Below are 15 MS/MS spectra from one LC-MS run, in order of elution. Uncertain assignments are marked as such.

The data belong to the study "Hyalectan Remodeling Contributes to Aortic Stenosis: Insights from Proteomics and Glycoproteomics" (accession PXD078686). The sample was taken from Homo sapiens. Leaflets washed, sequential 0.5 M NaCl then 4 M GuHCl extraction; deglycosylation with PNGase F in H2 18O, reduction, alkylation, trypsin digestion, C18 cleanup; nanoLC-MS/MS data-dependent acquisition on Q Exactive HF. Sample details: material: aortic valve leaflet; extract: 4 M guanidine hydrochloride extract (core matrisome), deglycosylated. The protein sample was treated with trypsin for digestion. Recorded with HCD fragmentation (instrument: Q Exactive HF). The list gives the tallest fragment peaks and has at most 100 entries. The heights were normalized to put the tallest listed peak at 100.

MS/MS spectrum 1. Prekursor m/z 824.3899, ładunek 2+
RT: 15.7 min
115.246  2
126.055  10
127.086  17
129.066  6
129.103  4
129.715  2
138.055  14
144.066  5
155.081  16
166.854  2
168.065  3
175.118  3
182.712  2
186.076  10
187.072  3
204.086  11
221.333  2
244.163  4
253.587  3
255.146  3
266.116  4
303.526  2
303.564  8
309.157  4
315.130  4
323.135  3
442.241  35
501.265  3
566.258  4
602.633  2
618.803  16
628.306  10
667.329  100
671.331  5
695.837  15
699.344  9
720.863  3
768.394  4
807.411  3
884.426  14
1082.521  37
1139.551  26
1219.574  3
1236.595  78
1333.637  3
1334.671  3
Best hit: GAEGPPGPTGQAGEP[Oxidation]GPR
P(correct): 70%
Explained peaks: 667.329 (y14 2+) | 1236.595 (y13) | 1082.521 (y11) | 442.241 (y4) | 1139.551 (y12) | 127.086 (internal GP-CO) | 155.081 (internal GP) | 618.803 (y13 2+) | 695.837 (y15 2+) | 884.426 (y9) | 628.306 (y6) | 699.344 (y7) | 129.066 (b2) | 566.258 (b7) | 315.130 (b4) | 309.157 (internal GPPG) | 1333.637 (y14) | 255.146 (y2-NH3) | 187.072 (internal EG) | 1219.574 (y13-NH3) | 175.118 (y1)

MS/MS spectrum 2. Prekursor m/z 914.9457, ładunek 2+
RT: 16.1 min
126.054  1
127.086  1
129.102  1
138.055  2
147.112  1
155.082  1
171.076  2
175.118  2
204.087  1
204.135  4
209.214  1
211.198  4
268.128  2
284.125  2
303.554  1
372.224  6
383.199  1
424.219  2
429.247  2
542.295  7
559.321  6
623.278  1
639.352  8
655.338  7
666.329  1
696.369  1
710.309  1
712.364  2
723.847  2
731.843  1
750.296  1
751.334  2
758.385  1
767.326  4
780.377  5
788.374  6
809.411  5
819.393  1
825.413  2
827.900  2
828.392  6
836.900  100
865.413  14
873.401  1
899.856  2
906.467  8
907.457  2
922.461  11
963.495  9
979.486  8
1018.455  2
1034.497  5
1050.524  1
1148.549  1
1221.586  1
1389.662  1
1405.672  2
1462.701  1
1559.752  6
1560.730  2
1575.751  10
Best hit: VGPP[Oxidation]GPSGNAGPP[Oxidation]GP[Oxidation]P[Oxidation]GPAGK
P(correct): 40%
Other candidates: VGPP[Oxidation]GPSGNAGP[Oxidation]P[Oxidation]GPP[Oxidation]GPAGK (25%)
The fragments leave the site open.
Explained peaks for the leading candidate: 836.900 (y19 2+) | 865.413 (y20 2+) | 922.461 (y10) | 1575.751 (y18) | 979.486 (y11) | 655.338 (y7) | 542.295 (y6) | 788.374 (y18 2+) | 828.392 (y19-NH3 2+) | 372.224 (y4) | 204.135 (y2) | 827.900 (y19-H2O 2+) | 429.247 (y5) | 1405.672 (y16) | 268.128 (internal GPP[Oxidation]) | 424.219 (b5) | 712.364 (y8) | 284.125 (internal P[Oxidation]GP[Oxidation]) | 825.413 (y9) | 171.076 (internal P[Oxidation]G) | 147.112 (y1) | 1462.701 (y17) | 1221.586 (y14) | 731.843 (y17 2+) | 1050.524 (y12) | 155.082 (internal GP) | 129.102 (a2) | 127.086 (internal GP-CO)

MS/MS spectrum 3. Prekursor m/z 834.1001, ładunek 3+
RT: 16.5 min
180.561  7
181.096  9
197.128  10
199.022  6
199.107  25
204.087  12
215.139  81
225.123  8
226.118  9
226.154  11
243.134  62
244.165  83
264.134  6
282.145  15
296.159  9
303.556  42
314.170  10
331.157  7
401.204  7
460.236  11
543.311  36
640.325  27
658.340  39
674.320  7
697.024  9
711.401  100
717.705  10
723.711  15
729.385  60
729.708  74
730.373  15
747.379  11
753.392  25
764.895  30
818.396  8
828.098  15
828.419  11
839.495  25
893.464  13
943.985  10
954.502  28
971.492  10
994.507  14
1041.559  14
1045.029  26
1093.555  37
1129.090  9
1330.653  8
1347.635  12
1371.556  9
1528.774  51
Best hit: ELAPTTTKEPTSTTSDKPAPTTPK at M+1
P(correct): 99%
Explained peaks: 711.401 (y7) | 244.165 (y2) | 215.139 (a2) | 243.134 (b2) | 1528.774 (y15) | 658.340 (internal PTTTKE) | 1093.555 (y21 2+) | 543.311 (y5) | 764.895 (y15 2+) | 1045.029 (y20 2+) | 199.107 (internal PT) | 839.495 (y8) | 828.098 (precursor-NH3 3+) | 1041.559 (y10) | 994.507 (y19 2+) | 893.464 (y17 2+) | 460.236 (internal TTKE) | 226.154 (y2-H2O) | 971.492 (b9) | 943.985 (y18 2+) | 314.170 (b3) | 296.159 (b3-H2O) | 1129.090 (y22 2+) | 181.096 (internal PT-H2O) | 225.123 (b2-H2O) | 401.204 (internal PTTT)

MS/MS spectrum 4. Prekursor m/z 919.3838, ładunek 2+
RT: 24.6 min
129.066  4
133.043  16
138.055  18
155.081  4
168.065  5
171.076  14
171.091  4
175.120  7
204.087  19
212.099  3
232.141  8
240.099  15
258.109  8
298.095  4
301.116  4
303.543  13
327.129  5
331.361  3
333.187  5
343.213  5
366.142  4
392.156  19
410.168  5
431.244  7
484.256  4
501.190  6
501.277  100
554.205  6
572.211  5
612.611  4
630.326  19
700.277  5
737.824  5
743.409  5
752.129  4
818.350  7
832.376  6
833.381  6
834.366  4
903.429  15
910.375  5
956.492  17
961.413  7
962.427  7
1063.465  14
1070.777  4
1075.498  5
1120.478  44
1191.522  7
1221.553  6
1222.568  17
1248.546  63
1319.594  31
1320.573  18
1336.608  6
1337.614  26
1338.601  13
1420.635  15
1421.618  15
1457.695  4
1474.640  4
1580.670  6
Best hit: EQC[Carbamidomethyl]TAGAGC[Carbamidomethyl]C[Carbamidomethyl]LQ[Deamidated]PATGR
P(correct): 99%
Explained peaks: 501.277 (y5) | 1248.546 (y12) | 1120.478 (y10) | 1319.594 (y13) | 630.326 (y6) | 133.043 (imm(C(cam))) | 903.429 (y8) | 1420.635 (y14) | 240.099 (b2-H2O) | 1063.465 (y9) | 232.141 (y2) | 258.109 (b2) | 1191.522 (y11) | 175.120 (y1) | 1580.670 (y15) | 572.211 (b5-H2O) | 743.409 (y7) | 700.277 (b7-H2O) | 333.187 (y3) | 910.375 (precursor-H2O 2+) | 129.066 (internal AG) | 484.256 (y5-NH3)

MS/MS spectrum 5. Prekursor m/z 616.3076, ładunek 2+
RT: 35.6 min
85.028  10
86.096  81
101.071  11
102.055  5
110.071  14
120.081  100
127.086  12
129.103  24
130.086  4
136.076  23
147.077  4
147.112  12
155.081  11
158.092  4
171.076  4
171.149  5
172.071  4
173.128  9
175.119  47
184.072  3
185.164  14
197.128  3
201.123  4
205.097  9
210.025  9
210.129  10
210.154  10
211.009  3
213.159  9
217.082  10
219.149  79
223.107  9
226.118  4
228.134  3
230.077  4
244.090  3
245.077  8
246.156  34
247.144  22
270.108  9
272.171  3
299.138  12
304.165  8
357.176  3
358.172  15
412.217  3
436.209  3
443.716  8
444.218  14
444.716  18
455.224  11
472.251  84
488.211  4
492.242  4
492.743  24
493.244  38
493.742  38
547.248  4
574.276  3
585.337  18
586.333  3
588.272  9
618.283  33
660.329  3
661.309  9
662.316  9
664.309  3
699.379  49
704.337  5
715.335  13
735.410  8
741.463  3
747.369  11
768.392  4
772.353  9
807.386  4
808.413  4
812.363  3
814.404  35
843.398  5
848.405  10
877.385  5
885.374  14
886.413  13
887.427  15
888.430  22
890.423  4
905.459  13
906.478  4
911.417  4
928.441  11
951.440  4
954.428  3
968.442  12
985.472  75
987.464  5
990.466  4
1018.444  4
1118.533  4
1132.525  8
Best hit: VFGNN[Deamidated]NIPEAR
P(correct): 98%
Explained peaks: 120.081 (imm(F)) | 472.251 (y4) | 86.096 (imm(L/I)) | 219.149 (a2) | 985.472 (y9) | 699.379 (y6) | 175.119 (y1) | 814.404 (y7) | 246.156 (y2) | 247.144 (b2) | 585.337 (y5) | 358.172 (y3-NH3) | 968.442 (b9-H2O) | 928.441 (y8) | 455.224 (y4-NH3) | 205.097 (internal FG) | 304.165 (b3) | 102.055 (imm(E)) | 158.092 (y1-NH3) | 230.077 (internal NN[Deamidated]) | 172.071 (internal GN) | 911.417 (y8-NH3) | 228.134 (internal NI)

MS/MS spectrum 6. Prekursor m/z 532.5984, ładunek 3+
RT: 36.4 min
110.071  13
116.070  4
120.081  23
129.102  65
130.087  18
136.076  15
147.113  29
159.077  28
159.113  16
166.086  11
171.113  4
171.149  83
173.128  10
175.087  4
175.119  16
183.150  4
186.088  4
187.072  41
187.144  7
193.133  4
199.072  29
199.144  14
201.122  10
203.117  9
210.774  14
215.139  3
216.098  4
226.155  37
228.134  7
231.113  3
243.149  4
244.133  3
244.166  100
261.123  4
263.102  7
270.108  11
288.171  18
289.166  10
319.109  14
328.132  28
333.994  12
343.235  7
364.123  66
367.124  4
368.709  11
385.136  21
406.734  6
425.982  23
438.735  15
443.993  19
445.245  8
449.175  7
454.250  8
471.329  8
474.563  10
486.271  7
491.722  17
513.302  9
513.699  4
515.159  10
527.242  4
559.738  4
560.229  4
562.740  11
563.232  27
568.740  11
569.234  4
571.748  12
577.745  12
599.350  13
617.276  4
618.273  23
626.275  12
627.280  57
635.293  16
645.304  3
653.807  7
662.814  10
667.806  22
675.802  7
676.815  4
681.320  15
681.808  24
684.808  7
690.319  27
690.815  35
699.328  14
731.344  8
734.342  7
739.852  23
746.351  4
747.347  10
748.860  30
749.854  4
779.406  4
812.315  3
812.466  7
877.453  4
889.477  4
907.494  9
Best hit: unassigned

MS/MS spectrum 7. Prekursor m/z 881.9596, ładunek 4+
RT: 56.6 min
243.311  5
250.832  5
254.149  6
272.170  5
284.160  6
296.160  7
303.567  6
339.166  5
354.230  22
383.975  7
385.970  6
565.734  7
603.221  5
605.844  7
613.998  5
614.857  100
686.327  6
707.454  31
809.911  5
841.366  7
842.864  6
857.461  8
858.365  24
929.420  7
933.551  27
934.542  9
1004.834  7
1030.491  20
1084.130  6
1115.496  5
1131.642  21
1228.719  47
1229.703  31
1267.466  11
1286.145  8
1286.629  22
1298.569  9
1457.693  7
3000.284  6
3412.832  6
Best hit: VGPVSAVGLTAPGKDEEMAPASTEPPTPEPPIKPR at M+2
P(correct): 90%
Explained peaks: 614.857 (y11 2+) | 1228.719 (y11) | 707.454 (y6) | 933.551 (y8) | 1286.629 (b27-H2O 2+) | 354.230 (y6 2+) | 1131.642 (y10) | 934.542 (b11-H2O) | 857.461 (y16 2+) | 1286.145 (y24 2+) | 296.160 (internal PPT) | 1004.834 (y29 3+) | 605.844 (y11-H2O 2+) | 284.160 (internal PVS) | 254.149 (b3) | 272.170 (y2)

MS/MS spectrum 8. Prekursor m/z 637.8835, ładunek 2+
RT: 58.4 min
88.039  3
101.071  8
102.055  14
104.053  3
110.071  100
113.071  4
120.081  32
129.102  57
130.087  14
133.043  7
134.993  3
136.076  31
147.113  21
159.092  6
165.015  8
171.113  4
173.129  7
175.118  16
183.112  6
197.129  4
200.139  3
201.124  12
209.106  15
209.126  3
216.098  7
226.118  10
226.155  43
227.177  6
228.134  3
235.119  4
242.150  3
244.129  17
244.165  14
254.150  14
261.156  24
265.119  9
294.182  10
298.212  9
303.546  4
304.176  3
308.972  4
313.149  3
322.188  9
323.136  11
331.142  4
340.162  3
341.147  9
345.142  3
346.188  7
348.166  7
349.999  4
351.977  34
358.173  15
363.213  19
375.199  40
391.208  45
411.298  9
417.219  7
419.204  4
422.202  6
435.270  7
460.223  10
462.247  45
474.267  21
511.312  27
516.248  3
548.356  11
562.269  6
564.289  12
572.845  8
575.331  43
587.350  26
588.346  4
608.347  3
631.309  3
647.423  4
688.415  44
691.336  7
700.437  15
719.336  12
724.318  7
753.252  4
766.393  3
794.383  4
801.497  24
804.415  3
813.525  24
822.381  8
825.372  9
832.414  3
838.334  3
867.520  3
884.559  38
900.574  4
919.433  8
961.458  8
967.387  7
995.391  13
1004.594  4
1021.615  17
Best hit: [Delta:H(2)C(2)]-NLHALILVNNK
P(correct): 90%
Explained peaks: 110.071 (imm(H)) | 129.102 (y1-H2O) | 462.247 (b4) | 391.208 (b3) | 688.415 (b6) | 575.331 (b5) | 226.155 (a2) | 375.199 (y3) | 884.559 (y8) | 511.312 (y9 2+) | 587.350 (y5) | 813.525 (y7) | 801.497 (b7) | 261.156 (y2) | 147.113 (y1) | 474.267 (y4) | 363.213 (a3) | 244.129 (y2-NH3) | 1021.615 (y9) | 700.437 (y6) | 358.173 (y3-NH3) | 130.087 (y1-NH3) | 254.150 (b2) | 294.182 (y5 2+) | 411.298 (internal ALIL) | 298.212 (internal ALI) | 322.188 (internal LHA) | 435.270 (internal LHAL) | 227.177 (internal LI) | 113.071 (a1) | 900.574 (b8) | 1004.594 (y9-NH3)

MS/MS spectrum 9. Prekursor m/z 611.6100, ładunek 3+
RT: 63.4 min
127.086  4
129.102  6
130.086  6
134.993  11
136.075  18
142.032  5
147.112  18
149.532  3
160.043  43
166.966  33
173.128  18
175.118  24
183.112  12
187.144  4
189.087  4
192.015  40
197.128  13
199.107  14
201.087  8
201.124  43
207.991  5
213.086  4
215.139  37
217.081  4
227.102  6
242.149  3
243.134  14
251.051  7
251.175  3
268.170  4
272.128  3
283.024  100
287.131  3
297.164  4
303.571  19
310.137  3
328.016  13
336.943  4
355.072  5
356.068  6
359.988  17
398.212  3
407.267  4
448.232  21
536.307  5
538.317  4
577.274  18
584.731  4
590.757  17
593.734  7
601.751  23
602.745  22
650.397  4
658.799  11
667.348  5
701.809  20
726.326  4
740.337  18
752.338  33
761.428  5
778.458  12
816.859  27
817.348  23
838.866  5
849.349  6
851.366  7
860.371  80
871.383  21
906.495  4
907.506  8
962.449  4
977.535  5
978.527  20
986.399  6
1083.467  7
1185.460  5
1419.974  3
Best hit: unidentified

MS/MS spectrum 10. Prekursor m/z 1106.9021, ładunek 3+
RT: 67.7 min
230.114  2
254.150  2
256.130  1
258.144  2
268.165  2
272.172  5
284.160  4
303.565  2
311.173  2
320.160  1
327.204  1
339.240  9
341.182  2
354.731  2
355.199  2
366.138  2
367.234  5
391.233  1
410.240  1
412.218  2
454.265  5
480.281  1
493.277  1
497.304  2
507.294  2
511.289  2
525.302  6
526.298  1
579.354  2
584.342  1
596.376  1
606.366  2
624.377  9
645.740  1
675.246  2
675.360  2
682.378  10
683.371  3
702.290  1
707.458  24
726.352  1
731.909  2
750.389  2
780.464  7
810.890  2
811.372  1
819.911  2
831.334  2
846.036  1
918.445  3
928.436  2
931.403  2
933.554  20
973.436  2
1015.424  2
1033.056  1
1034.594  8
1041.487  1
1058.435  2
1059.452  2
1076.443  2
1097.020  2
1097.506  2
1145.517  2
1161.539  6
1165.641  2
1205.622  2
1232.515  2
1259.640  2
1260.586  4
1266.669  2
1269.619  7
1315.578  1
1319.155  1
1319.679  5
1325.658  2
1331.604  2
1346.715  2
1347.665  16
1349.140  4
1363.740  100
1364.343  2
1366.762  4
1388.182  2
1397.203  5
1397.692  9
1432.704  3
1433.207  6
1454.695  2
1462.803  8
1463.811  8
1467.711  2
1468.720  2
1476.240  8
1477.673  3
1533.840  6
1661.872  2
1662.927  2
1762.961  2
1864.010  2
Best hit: LGPVSAVGVTEDEAETTQAVPTMTPEPPIKPR at M+1
P(correct): 99%
Explained peaks: 1363.740 (y12) | 707.458 (y6) | 933.554 (y8) | 1347.665 (y25 2+) | 682.378 (y12 2+) | 339.240 (a4) | 624.377 (b7) | 1034.594 (y9) | 1463.811 (y13 iso1) | 1476.240 (y28 2+) | 1462.803 (y13) | 1269.619 (y23 2+) | 780.464 (b9) | 1533.840 (y14) | 525.302 (b6) | 1433.207 (y27 2+ iso1) | 1397.203 (y26 2+) | 367.234 (b4) | 272.172 (y2) | 454.265 (b5) | 284.160 (internal PVS) | 1432.704 (y27 2+) | 1325.658 (b14) | 355.199 (internal PVSA) | 254.150 (internal GPV) | 1864.010 (y17) | 1346.715 (y12-NH3) | 268.165 (b3) | 1454.695 (b15) | 606.366 (b7-H2O) | 1266.669 (y11) | 1762.961 (y16) | 507.294 (b6-H2O) | 230.114 (internal TQ) | 258.144 (internal VSA) | 1467.711 (y28-NH3 2+) | 511.289 (internal PVSAVG) | 1388.182 (y26-H2O 2+) | 731.909 (y13 2+) | 1165.641 (y10) | 341.182 (internal GPVS) | 596.376 (a7) | 1319.155 (y24 2+) | 410.240 (y7-NH3 2+) | 327.204 (internal AVGV)

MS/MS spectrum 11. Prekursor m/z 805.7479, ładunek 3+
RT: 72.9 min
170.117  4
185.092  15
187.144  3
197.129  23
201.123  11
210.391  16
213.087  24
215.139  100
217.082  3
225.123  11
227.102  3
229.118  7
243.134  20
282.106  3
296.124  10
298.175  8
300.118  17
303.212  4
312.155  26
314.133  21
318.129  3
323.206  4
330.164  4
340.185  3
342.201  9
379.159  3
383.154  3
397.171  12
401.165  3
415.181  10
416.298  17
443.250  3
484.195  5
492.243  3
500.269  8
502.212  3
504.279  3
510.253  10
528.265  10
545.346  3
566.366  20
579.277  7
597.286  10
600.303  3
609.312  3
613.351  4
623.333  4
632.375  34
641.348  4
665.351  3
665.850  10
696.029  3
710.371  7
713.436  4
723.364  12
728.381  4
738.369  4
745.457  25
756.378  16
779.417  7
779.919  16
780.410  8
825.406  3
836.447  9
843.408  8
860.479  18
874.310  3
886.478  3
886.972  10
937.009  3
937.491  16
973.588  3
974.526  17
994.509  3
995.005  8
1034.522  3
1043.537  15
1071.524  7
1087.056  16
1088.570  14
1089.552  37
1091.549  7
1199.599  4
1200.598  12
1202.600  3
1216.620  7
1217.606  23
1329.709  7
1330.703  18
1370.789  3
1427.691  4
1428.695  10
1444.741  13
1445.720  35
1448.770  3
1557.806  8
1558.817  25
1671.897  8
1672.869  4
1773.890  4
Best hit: EISPDTTLLDLQN[Deamidated]NDISELRK
P(correct): 70%
Other candidates: EISPDTTLLDLQ[Deamidated]NNDISELRK (25%)
The fragments leave the site open.
Explained peaks for the leading candidate: 215.139 (a2) | 1089.552 (y9) | 1445.720 (y12) | 632.375 (y5) | 312.155 (b3-H2O) | 745.457 (y6) | 1558.817 (y13) | 213.087 (internal PD) | 1217.606 (y10) | 314.133 (internal PDT) | 243.134 (b2) | 860.479 (y7) | 1330.703 (y11) | 974.526 (y8) | 416.298 (y3) | 300.118 (internal SPD) | 1087.056 (y19 2+) | 779.919 (y13 2+) | 937.491 (y16 2+) | 185.092 (internal SP) | 1043.537 (y18 2+) | 1200.598 (y10-NH3) | 723.364 (y12 2+) | 201.123 (internal IS) | 225.123 (b2-H2O) | 1428.695 (y12-NH3) | 528.265 (internal PDTTL) | 296.124 (internal PDT-H2O) | 665.850 (y11 2+) | 415.181 (internal PDTT) | 886.972 (y15 2+) | 836.447 (y14 2+) | 342.201 (internal LLD) | 298.175 (internal ISP) | 995.005 (y17 2+) | 1671.897 (y14) | 1071.524 (y9-H2O) | 229.118 (internal LD) | 1199.599 (y10-H2O) | 303.212 (y2) | 641.348 (internal PDTTLL) | 1427.691 (y12-H2O) | 330.164 (b3) | 696.029 (y18 3+) | 600.303 (y10-H2O 2+) | 443.250 (internal TLLD) | 609.312 (y10 2+) | 282.106 (internal SPD-H2O) | 545.346 (y4) | 318.129 (internal DTT) | 1034.522 (y18-H2O 2+) | 217.082 (internal DT) | 401.165 (internal SPDT)

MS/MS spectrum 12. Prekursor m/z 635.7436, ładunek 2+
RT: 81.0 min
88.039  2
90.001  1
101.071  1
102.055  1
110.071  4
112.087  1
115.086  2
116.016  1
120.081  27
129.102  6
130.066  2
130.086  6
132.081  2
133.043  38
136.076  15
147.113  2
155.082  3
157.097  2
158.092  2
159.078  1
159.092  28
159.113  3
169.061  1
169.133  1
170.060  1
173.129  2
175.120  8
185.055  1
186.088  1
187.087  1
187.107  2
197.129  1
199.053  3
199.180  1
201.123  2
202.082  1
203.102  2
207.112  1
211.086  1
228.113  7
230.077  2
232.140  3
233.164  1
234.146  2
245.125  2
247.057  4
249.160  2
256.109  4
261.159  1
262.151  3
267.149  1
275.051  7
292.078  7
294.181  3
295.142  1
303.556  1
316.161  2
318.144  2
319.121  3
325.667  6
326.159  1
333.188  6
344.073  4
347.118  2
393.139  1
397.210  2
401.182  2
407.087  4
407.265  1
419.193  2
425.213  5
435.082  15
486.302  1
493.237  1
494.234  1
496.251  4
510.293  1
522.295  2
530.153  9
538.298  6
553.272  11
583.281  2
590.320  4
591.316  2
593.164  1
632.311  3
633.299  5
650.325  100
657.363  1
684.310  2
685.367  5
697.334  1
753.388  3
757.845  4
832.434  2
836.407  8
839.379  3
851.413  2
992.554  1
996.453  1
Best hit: C[Pyro-carbamidomethyl]MC[Carbamidomethyl]WPGYTGR
P(correct): 75%
Explained peaks: 650.325 (y6) | 133.043 (imm(C(cam))) | 159.092 (imm(W)) | 435.082 (b3) | 136.076 (imm(Y)) | 553.272 (y5) | 175.120 (y1) | 836.407 (y7) | 292.078 (internal MC[Carbamidomethyl]) | 275.051 (b2) | 333.188 (y3) | 325.667 (y6 2+) | 633.299 (y6-NH3) | 247.057 (a2) | 407.087 (a3) | 496.251 (y4) | 319.121 (internal C[Carbamidomethyl]W-CO) | 232.140 (y2) | 155.082 (internal PG) | 632.311 (y6-H2O) | 318.144 (internal PGY) | 158.092 (y1-NH3) | 347.118 (internal C[Carbamidomethyl]W) | 419.193 (internal PGYT) | 316.161 (y3-NH3) | 116.016 (a1) | 112.087 (imm(R-NH3))

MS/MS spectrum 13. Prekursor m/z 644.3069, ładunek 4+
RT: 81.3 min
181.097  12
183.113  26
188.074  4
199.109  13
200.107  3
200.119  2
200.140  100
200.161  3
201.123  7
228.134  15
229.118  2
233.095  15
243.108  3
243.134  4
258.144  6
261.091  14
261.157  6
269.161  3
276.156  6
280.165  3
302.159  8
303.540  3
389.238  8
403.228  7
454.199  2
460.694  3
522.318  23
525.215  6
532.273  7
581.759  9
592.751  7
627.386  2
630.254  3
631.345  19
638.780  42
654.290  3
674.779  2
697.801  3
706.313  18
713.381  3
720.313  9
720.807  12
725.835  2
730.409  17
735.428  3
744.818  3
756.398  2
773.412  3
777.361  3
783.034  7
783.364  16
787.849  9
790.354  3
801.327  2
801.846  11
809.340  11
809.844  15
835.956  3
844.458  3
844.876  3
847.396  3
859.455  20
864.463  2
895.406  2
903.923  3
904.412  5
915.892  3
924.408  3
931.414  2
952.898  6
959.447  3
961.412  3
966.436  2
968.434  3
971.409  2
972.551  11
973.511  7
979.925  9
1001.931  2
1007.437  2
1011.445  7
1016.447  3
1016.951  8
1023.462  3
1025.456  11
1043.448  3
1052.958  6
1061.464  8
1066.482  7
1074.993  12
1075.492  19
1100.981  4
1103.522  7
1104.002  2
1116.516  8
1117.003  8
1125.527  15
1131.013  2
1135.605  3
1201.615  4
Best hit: NIPTVNENLENYYLEVNQLEK with a calcium ion in place of two protons (+37.947 Da); the site is not settled
P(correct): 90%
Explained peaks: 200.140 (a2) | 859.455 (y7) | 631.345 (y5) | 1075.492 (y17 2+ iso1) | 730.409 (y6) | 1125.527 (y18 2+) | 228.134 (b2) | 1074.993 (y17 2+) | 972.551 (y8) | 1025.456 (y16 2+) | 1116.516 (y18-H2O 2+) | 1016.951 (y16-NH3 2+) | 389.238 (y3) | 1117.003 (y18-NH3 2+) | 1066.482 (y17-NH3 2+) | 276.156 (y2) | 258.144 (y2-H2O) | 968.434 (y15 2+) | 790.354 (y12 2+) | 1016.447 (y16-H2O 2+) | 903.923 (y14 2+) | 959.447 (y15-H2O 2+) | 1135.605 (y9) | 713.381 (y6-NH3) | 895.406 (y14-NH3 2+)

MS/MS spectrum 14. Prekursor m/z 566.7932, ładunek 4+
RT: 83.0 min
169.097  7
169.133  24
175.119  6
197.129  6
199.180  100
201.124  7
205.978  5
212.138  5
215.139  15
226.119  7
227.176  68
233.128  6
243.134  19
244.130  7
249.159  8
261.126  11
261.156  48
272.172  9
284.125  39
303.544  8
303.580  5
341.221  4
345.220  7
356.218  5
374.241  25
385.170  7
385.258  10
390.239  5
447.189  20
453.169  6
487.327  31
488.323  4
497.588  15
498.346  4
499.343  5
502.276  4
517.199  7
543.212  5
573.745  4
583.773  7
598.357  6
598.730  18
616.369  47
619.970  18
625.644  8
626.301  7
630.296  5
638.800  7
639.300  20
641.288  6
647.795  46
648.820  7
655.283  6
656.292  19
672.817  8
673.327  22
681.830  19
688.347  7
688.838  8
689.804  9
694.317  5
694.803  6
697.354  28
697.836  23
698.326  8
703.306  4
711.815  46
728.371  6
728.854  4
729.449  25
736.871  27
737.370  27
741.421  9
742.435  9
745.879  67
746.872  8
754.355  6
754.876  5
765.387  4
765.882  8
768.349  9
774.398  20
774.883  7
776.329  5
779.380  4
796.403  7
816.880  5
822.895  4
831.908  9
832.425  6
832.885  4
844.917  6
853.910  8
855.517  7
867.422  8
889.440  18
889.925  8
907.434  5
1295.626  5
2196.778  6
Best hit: LLYPADTPVGNDQLLEILNK with a calcium ion in place of two protons (+37.947 Da) (unlocalised)
P(correct): 90%
Explained peaks: 199.180 (a2) | 227.176 (b2) | 745.879 (y13 2+) | 261.156 (y2) | 616.369 (y5) | 284.125 (internal PAD) | 487.327 (y4) | 697.354 (y12 2+) | 737.370 (y13-NH3 2+) | 736.871 (y13-H2O 2+) | 374.241 (y3) | 729.449 (y6) | 169.133 (internal PV-CO) | 774.398 (b7) | 639.300 (y11-NH3 2+) | 447.189 (internal YPAD) | 243.134 (internal LE) | 889.440 (y16 2+) | 215.139 (internal LE-CO) | 261.126 (internal YP) | 688.838 (y12-NH3 2+) | 853.910 (y15 2+) | 169.097 (internal PA) | 796.403 (y14 2+) | 244.130 (y2-NH3) | 385.170 (internal PADT) | 688.347 (y12-H2O 2+) | 197.129 (internal PV) | 598.357 (y5-H2O) | 844.917 (y15-H2O 2+) | 233.128 (internal YP-CO) | 356.218 (y6-H2O 2+) | 390.239 (b3) | 341.221 (internal ILN)

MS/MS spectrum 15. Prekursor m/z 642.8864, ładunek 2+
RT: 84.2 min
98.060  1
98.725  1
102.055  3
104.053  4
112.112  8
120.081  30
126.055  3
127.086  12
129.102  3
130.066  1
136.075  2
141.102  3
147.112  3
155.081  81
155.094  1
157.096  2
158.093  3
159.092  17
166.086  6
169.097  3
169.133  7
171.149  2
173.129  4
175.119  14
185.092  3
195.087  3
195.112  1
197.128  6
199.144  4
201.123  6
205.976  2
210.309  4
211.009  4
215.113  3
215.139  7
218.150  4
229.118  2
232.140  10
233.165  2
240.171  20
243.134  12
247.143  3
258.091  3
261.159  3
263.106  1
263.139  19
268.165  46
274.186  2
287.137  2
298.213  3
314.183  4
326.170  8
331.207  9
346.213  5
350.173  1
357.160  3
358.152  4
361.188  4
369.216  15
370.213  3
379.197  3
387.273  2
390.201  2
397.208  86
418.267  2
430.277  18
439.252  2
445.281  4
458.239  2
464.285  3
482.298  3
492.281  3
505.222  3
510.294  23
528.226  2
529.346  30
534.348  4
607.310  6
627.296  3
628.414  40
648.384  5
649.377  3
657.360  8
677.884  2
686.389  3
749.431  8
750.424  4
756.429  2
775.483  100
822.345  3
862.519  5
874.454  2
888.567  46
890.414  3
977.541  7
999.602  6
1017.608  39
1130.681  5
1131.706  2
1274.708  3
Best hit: [Delta:H(2)C(2)]-AGIEIFVVVVGR
P(correct): 90%
Explained peaks: 775.483 (y7) | 397.208 (b4) | 155.081 (b2) | 268.165 (b3) | 888.567 (y8) | 628.414 (y6) | 1017.608 (y9) | 529.346 (y5) | 120.081 (imm(F)) | 510.294 (b5) | 240.171 (a3) | 430.277 (y4) | 369.216 (a4) | 175.119 (y1) | 127.086 (a2) | 243.134 (internal IE) | 232.140 (y2) | 331.207 (y3) | 657.360 (b6) | 215.139 (internal IE-CO) | 999.602 (y9-H2O) | 346.213 (internal FVV) | 314.183 (y3-NH3) | 445.281 (internal FVVV) | 199.144 (internal VV) | 261.159 (internal IF) | 482.298 (a5) | 379.197 (b4-H2O) | 215.113 (y2-NH3) | 492.281 (b5-H2O) | 102.055 (imm(E)) | 129.102 (internal VG-CO) | 158.093 (y1-NH3) | 298.213 (internal VVV) | 247.143 (internal FV) | 756.429 (b7) | 157.096 (internal VG) | 390.201 (internal EIF) | 233.165 (internal IF-CO) | 171.149 (internal VV-CO) | 98.060 (b1)